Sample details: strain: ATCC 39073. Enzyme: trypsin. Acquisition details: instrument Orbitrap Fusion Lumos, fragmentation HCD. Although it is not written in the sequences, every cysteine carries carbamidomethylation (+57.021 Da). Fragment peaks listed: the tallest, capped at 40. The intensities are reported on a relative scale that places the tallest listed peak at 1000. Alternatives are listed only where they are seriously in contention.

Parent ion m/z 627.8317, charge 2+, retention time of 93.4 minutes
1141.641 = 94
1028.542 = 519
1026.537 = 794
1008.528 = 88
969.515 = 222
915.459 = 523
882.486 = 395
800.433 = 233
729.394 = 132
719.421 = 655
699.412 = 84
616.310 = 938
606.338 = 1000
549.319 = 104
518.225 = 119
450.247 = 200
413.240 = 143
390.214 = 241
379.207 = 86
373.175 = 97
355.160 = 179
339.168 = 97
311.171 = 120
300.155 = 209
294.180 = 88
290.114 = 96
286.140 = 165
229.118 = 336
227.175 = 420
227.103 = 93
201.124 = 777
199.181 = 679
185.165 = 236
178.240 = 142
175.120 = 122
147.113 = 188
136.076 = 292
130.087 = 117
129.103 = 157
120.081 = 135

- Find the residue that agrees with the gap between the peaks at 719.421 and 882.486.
  Difference 163.065, in line with tyrosine (Y) (residue mass 163.063).

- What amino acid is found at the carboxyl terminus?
  R = arginine.

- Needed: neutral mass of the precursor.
  A neutral mass of 1253.649 Da follows from (m/z − 1.00728) × 2.

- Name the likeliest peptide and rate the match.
  - DLGSYIGVAGFR 0.90

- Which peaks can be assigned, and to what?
  175.120 y1 +R, 379.207 y3 +GF, 450.247 y4 +A, 549.319 y5 +V, 606.338 y6 +G, 719.421 y7 +I, 882.486 y8 +Y, 969.515 y9 +S, 1026.537 y10 +G, 229.118 b2 +DL, 286.140 b3 +G, 373.175 b4 +S, 1008.528 y10-18, 355.160 b4-18, 518.225 b5-18, 915.459 b10-18, 201.124 a2, 120.081 immonium F, 136.076 immonium Y
Looks chimeric with: ILIDALPEWGK, 2+, precursor 627.86. Ions: 147.113 y1, 227.175 b2, 390.214 y3, 616.310 y5, 729.394 y6, 800.433 y7, 1028.542 y9